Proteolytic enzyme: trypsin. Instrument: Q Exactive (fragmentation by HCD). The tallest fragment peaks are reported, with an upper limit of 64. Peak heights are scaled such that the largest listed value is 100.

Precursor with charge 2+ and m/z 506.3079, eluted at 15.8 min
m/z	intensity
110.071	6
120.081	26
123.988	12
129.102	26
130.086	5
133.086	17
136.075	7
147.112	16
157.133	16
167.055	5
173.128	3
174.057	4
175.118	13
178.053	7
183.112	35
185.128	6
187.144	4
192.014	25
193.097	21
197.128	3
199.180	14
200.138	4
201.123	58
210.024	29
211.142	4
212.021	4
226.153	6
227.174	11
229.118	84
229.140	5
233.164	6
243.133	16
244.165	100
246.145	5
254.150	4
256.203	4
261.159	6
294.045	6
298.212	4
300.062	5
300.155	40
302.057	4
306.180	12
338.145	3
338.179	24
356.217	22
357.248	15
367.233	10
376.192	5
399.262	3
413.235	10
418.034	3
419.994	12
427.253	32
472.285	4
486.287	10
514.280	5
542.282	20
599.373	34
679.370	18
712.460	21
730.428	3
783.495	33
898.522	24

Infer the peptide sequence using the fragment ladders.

Precursor m/z 506.3079, charge 2+, neutral mass 1010.601 Da.

Here is the y series, read from the C-terminus and starting from water plus a proton (19.018):
y1 147.112: +128.094 = K
y2 244.165: +97.053 = P
y3 357.248: +113.083 = L/I
y4 486.287: +129.039 = E
y5 599.373: +113.086 = L/I
y6 712.460: +113.087 = L/I
y7 783.495: +71.035 = A
y8 898.522: +115.027 = D
Last y ion to whole peptide (MH+): 113.09 = L/I

Stepping through the b ions from the N-terminus, beginning from a proton (1.007):
b2 229.118: +228.111 = possibly D + L/I, or E + V, or M + P (order not shown)
b3 300.155: +71.037 = A
b4 413.235: +113.080 = L/I

It matches LDALLEIPK, which is 1010.601 Da by calculation. Note that the steps do not separate L from I.

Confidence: 0.99
Peak assignments: {"y1-H2O": 129.10, "y1-NH3": 130.09, "y1": 147.11, "AL-CO internal": 157.13, "AL internal": 185.13, "LL-CO internal": 199.18, "a2": 201.12, "IP internal": 211.14, "y2-H2O": 226.15, "LL internal": 227.17, "b2": 229.12, "LE internal": 243.13, "y2": 244.17, "ALL internal": 298.21, "b3": 300.16, "LLE internal": 356.22, "y3": 357.25, "b4": 413.24, "ALLE internal": 427.25, "y4": 486.29, "y5": 599.37, "y6": 712.46, "y7": 783.50, "y8": 898.52}